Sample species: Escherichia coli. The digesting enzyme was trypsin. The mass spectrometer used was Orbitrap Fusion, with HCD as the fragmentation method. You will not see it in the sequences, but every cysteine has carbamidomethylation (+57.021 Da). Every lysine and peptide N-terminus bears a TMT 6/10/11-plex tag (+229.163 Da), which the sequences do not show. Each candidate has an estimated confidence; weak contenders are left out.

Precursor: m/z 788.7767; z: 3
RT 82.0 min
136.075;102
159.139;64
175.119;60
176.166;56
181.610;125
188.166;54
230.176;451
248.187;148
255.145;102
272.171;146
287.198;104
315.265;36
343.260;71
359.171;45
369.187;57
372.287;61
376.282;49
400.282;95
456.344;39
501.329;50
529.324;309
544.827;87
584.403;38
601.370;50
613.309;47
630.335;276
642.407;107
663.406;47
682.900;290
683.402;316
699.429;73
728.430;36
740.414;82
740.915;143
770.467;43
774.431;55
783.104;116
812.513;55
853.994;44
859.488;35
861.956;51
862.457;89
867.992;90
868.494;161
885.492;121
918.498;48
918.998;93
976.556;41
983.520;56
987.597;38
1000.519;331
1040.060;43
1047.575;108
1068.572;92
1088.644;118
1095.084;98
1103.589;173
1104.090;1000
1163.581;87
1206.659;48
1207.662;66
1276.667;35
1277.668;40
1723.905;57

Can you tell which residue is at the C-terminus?
R = arginine.

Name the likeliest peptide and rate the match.
  GLEIGADDYITKPFNPR (99%)

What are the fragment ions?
[(136.08, "imm(Y)"), (175.12, "y(1)"), (255.15, "y(2)-17"), (272.17, "y(2)"), (359.17, "int. PFN"), (369.19, "y(3)-17"), (372.29, "a(2)"), (400.28, "b(2)"), (501.33, "a(3)"), (529.32, "b(3)"), (544.83, "y(7)^2"), (601.37, "y(8)^2"), (613.31, "y(5)-17"), (630.34, "y(5)"), (642.41, "b(4)"), (682.90, "y(9)^2"), (683.40, "y(9)^2+i"), (699.43, "b(5)"), (740.41, "y(10)^2"), (740.92, "y(10)^2+i"), (770.47, "b(6)"), (783.10, "prec-17^3"), (861.96, "y(13)^2"), (862.46, "y(13)^2+i"), (867.99, "b(12)^2"), (868.49, "b(12)^2+i"), (885.49, "b(7)"), (918.50, "y(14)^2"), (919.00, "y(14)^2+i"), (987.60, "y(6)"), (1000.52, "b(8)"), (1088.64, "y(7)"), (1163.58, "b(9)"), (1276.67, "b(10)"), (1277.67, "b(10)+i")]

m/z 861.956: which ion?
The ion y(13)^2 gives the peak at m/z 861.956; it corresponds to the last 13 residues (GADDYITKPFNPR), charge 2+.